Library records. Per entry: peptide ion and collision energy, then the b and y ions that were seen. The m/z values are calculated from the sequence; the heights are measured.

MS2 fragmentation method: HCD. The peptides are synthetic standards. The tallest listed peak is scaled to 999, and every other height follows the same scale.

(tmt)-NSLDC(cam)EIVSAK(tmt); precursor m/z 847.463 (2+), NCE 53
344.213 / 999 "b1"
376.276 / 270 "y1"
431.245 / 739 "b2"
447.313 / 130 "y2"
534.345 / 130 "y3"
544.329 / 180 "b3"
633.413 / 50 "y4"
659.356 / 769 "b4"
819.387 / 160 "b5"
948.429 / 140 "b6"

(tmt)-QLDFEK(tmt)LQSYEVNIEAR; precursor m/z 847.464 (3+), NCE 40
120.081 / 100 "Imm-F"
175.119 / 709 "y1"
246.156 / 999 "y2"
358.229 / 769 "b1"
375.199 / 120 "y3"
471.313 / 220 "b2"
488.283 / 90 "y4"
586.340 / 969 "b3"
602.326 / 170 "y5"
610.358 / 470 "b6²⁺"
666.900 / 270 "b7²⁺"
701.394 / 350 "y6"
730.929 / 310 "b8²⁺"
733.408 / 200 "b4"
774.445 / 250 "b9²⁺"
830.437 / 160 "y7"
839.970 / 140 "y12²⁺"
855.977 / 160 "b10²⁺"
862.451 / 370 "b5"
904.491 / 70 "y13²⁺"
920.498 / 539 "b11²⁺"
970.032 / 130 "b12²⁺"
978.025 / 230 "y14²⁺"
993.500 / 200 "y8"
1027.054 / 220 "b13²⁺"
1035.539 / 100 "y15²⁺"
1080.532 / 400 "y9"
1083.596 / 40 "b14²⁺"
1092.081 / 90 "y16²⁺"
1148.117 / 50 "b15²⁺"
1183.636 / 140 "b16²⁺"
1208.591 / 320 "y10"
1219.709 / 30 "b6"
1321.675 / 250 "y11"

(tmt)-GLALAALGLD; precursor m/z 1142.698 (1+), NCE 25
287.192 / 20 "b1"
400.276 / 100 "b2"
417.234 / 10 "y4"
471.313 / 200 "b3"
584.397 / 390 "b4"
655.434 / 619 "b5"
726.471 / 839 "b6"
839.555 / 999 "b7"
896.577 / 490 "b8"
1009.661 / 619 "b9"